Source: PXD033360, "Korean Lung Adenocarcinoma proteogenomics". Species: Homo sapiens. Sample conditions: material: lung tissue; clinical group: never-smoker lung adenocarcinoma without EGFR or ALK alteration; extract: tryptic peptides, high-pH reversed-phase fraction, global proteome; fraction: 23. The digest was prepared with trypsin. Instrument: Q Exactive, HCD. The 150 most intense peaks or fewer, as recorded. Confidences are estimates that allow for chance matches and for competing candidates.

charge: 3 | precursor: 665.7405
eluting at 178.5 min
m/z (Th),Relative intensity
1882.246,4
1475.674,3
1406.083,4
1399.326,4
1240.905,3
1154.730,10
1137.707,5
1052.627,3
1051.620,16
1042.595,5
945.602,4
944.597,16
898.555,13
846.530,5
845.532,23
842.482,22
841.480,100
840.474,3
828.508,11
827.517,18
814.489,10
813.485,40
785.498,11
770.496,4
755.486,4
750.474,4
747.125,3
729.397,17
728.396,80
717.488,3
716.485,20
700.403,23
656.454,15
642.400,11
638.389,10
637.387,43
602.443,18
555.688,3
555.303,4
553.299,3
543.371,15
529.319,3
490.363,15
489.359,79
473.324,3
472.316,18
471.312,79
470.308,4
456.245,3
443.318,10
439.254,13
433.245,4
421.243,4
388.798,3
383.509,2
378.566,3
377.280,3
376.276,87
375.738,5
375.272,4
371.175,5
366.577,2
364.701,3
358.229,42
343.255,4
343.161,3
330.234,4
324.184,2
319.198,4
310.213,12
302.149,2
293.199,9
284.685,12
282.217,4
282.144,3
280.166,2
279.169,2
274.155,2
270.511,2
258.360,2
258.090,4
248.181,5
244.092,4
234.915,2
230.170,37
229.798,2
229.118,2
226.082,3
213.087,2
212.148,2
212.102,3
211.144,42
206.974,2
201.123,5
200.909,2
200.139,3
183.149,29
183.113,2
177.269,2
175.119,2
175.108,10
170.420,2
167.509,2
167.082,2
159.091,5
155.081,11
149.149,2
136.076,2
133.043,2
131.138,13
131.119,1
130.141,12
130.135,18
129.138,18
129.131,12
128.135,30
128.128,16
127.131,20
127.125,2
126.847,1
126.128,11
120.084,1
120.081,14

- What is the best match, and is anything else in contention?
  [TMT6plex]-QLPC[Carbamidomethyl]IPLVENLLK[TMT6plex], high, 99%

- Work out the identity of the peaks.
  b(5)	841.480
y(1)	376.276
b(4)	728.396
b(2)	471.312
y(2)	489.359
int LP	211.144
b(1)	358.229
a(5)	813.485
intact tag	230.170
reporter ion	128.135
int LP-CO	183.149
a(4)	700.403
y(5)	845.532
b(5)+i	842.482
reporter ion	127.131
y(4)	716.485
y(3)	602.443
reporter ion	130.135
y(5)-H2O	827.517
b(2)+i	472.316
reporter ion	129.138
b(4)+i	729.397
reporter ion	128.128
b(7)	1051.620
y(6)	944.597
y(2)+i	490.363
reporter ion	131.138
int PLVE	439.254
reporter ion	129.131
int PLV	310.213
reporter ion	130.141
reporter ion	126.128
y(5)-NH3	828.508
y(8)	1154.730
a(5)+i	814.489
a(2)	443.318
int VE-CO	201.123
y(8)-NH3	1137.707
y(5)+i	846.530
int LPC[Carbamidomethyl]	371.175
int EN	244.092
int PC[Carbamidomethyl]	258.090
a(1)	330.234
y(6)+i	945.602
b(2)+2i	473.324
y(1)+i	377.280
int PLVEN	553.299
b(7)+i	1052.627
int EN-H2O	226.082
y(4)+i	717.488
int LVEN	456.245
int VEN	343.161
reporter ion	127.125
int LP+i	212.148
int VE	229.118
immonium C(cam)	133.043

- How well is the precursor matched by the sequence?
  The calculated m/z comes out at 665.7407, for an error of -0.4 ppm.

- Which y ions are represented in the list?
  y1, y2, y3, y4, y5, y6 and y8.

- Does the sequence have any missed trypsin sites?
  Count: 0.

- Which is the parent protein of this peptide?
  Calmodulin-regulated spectrin-associated protein 2 (CAMSAP2, Q08AD1), residues 238 to 250.